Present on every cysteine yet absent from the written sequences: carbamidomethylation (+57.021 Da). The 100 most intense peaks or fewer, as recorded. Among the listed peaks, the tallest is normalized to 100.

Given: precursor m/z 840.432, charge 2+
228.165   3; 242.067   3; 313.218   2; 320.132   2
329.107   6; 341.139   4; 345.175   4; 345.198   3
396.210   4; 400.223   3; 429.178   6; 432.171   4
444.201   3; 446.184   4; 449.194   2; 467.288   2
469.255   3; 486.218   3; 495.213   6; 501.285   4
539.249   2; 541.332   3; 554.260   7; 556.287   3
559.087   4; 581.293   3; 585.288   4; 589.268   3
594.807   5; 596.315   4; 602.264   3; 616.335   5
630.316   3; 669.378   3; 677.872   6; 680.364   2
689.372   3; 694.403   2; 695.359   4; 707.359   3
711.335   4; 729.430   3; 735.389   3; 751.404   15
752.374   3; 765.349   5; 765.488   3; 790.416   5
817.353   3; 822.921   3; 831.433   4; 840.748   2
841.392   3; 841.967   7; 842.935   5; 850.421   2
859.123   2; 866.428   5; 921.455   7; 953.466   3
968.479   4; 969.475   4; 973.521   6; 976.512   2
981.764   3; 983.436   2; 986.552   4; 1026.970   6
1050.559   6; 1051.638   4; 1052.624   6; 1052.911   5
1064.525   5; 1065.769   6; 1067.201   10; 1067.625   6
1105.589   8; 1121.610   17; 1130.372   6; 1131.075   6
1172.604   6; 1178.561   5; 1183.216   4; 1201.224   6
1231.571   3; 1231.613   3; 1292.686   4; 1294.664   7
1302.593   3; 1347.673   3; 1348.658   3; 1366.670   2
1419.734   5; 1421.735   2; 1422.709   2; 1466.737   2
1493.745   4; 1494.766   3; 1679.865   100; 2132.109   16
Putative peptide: SVSDGIAALDLNAVANK with a sodium ion in place of a proton (+21.982 Da) (unlocalised) [0.40]
Annotated peaks: b5 = 446.184, y6 = 616.335, b7 = 630.316, y14-17^2+ = 695.359, y7 = 729.430, prec-18^2+ = 831.433, y8 = 866.428, y10 = 1050.559, b11 = 1064.525, y11 = 1121.610, b12 = 1178.561, b13-18 = 1231.613, b14 = 1348.658, b15 = 1419.734, y15 = 1493.745, prec = 1679.865

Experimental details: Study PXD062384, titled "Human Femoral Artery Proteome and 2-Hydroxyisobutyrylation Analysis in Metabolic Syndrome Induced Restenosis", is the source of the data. The specimen is from Homo sapiens. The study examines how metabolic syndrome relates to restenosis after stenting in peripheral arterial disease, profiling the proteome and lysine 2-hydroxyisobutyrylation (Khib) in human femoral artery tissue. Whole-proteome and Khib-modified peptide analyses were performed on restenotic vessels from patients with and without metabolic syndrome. Proteolysis was carried out with trypsin. What were the spectra measured on? timsTOF Pro. Where isotope peaks gave a fragment's charge, it was converted to its singly charged m/z.